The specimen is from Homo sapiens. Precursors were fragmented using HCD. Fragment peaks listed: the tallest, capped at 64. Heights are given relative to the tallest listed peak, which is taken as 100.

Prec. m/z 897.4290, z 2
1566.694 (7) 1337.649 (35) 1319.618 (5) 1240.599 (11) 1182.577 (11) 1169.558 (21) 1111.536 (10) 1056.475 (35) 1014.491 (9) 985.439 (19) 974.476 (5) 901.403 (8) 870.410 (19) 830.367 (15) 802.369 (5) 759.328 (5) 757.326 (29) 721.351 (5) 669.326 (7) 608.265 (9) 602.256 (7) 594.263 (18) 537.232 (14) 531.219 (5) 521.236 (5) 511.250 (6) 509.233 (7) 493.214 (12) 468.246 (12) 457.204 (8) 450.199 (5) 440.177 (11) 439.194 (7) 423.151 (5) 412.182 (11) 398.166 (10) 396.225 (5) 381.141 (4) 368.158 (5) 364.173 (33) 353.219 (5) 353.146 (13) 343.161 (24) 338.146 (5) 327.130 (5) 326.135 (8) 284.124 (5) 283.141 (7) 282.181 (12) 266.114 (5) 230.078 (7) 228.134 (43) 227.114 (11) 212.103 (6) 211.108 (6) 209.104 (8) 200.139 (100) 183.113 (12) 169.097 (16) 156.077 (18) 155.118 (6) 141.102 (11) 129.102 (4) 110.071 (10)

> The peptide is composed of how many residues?
The peptide is 16 residues long.

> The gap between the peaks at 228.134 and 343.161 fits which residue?
Observed 115.027, residue mass 115.027, matched to aspartate (D).

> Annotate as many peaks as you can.
156.08 = y1 +H, 227.11 = y2 +A, 364.17 = y3 +H, 493.21 = y4 +E, 594.26 = y5 +T, 757.33 = y6 +Y, 870.41 = y7 +I, 985.44 = y8 +D, 1056.48 = y9 +A, 1169.56 = y10 +L, 1240.60 = y11 +A, 1337.65 = y12 +P, 669.33 = y12++, 228.13 = b2 +NI, 343.16 = b3 +D, 457.20 = b4 +N, 209.10 = y2-H2O, 211.11 = b2-NH3, 326.14 = b3-NH3, 439.19 = b4-H2O, 440.18 = b4-NH3, 537.23 = b5-NH3, 608.27 = b6-NH3, 721.35 = b7-NH3, 1182.58 = b11-H2O, 200.14 = a2, 141.10 = internal-PA-CO, 169.10 = internal-PA, 212.10 = internal-NP, 230.08 = internal-DN, 282.18 = internal-PAL, 283.14 = internal-NPA, 327.13 = internal-DNP, 338.15 = internal-EHA, 353.22 = internal-PALA, 368.16 = internal-TEH, 396.23 = internal-NPAL, 398.17 = internal-DNPA, 468.25 = internal-PALAD, 531.22 = internal-YTEH, 110.07 = immonium H

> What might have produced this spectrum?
{"NIDNPALADIYTEHAH": "99%"}

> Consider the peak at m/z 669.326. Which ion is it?
The signal at m/z 669.326 is annotated y12++: the last 12 residues (PALADIYTEHAH), charge 2+.